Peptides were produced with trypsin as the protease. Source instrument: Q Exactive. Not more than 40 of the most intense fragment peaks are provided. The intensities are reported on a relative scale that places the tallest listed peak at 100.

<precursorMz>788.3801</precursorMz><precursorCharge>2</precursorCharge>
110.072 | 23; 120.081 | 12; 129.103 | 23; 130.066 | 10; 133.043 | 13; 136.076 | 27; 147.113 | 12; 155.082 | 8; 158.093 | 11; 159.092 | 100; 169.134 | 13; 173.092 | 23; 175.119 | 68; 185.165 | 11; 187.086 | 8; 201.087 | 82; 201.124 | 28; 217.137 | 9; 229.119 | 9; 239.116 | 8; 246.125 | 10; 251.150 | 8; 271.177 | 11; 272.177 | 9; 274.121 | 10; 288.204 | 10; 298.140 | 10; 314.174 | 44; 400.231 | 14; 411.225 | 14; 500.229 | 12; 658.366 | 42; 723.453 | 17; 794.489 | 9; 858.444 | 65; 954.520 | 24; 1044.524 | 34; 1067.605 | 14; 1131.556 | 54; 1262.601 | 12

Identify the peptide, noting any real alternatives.
AELMSWAEGNQALR
Reliability: 0.99

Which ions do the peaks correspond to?
mz,ion
175.119,y1
288.204,y2
658.366,y6
858.444,y8
1044.524,y9
1131.556,y10
1262.601,y11
201.087,b2
314.174,b3
158.093,y1-NH3
271.177,y2-NH3
173.092,a2
246.125,int. SW-CO
274.121,int. SW
159.092,imm(W)

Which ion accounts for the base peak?
m/z 159.092 corresponds to imm(W), i.e. the immonium ion of tryptophan.

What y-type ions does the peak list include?
y1, y2, y6, y8, y9, y10 and y11.